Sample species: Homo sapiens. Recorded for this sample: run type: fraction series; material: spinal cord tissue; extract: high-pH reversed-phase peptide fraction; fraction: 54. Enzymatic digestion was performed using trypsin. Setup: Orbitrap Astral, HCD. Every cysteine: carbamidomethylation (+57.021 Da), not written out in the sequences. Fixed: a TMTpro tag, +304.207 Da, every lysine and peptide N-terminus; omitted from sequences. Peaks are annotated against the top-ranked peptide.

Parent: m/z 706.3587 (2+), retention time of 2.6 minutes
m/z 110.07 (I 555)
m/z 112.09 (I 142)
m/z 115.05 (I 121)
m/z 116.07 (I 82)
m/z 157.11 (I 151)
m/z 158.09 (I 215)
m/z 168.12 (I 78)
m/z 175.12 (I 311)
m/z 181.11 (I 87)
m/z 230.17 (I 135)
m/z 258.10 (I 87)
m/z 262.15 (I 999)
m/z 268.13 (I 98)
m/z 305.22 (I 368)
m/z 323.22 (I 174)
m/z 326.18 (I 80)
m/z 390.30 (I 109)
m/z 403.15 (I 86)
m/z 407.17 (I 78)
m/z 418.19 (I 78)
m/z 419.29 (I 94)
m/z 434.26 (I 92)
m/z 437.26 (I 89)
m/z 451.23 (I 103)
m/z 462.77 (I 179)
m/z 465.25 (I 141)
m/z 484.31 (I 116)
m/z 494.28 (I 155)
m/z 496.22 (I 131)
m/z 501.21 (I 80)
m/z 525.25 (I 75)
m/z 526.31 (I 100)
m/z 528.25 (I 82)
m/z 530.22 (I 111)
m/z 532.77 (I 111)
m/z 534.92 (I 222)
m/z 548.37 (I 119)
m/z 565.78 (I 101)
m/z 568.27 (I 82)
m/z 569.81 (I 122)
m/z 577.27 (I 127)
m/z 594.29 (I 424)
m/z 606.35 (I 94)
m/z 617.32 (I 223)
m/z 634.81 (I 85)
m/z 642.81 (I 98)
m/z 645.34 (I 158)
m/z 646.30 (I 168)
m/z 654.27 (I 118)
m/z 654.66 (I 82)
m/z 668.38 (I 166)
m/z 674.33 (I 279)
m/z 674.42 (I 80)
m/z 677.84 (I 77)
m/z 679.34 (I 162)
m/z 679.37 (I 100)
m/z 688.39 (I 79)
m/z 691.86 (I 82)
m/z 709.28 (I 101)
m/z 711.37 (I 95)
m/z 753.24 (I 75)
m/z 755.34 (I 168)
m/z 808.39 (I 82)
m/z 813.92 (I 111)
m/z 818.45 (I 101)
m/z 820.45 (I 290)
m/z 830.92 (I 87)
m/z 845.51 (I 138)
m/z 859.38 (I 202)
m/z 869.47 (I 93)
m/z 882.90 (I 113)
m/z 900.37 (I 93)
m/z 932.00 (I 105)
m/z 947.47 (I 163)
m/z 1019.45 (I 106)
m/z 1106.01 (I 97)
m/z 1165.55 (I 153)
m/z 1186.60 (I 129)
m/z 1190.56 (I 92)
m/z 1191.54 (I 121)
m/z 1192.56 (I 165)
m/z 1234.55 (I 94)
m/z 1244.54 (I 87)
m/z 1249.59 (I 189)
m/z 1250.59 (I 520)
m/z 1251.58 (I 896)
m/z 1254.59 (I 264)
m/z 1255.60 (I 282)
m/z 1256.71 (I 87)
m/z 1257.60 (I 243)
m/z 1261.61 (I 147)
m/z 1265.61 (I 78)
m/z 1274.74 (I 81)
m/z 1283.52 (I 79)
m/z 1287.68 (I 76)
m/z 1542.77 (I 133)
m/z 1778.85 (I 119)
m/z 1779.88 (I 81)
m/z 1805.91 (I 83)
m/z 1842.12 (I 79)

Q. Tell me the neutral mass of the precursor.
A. Mass (neutral) 1410.703 Da, computed as (m/z − 1.00728) × 2.

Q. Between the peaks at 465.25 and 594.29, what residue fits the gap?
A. A gap of 129.04 fits glutamate (E), residue mass 129.04.

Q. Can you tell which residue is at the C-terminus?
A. R, that is, arginine.

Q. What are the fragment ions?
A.
  175.12 y1 +R
  262.15 y2 +S
  818.45 y7
  947.47 y8 +E
  465.25 b1 +C
  594.29 b2 +E
  820.45 b4 +IL
  157.11 y1-H2O
  158.09 y1-NH3
  437.26 a1
  679.37 a3
  112.09 immonium R-NH3
  305.22 whole tag

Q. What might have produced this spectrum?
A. CEILQSDSR
ID confidence: fairly high, 95%
Next best: n/a

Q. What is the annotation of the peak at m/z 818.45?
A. The m/z 818.45 peak is y7, meaning the last 7 residues (ILQSDSR), charge 1+.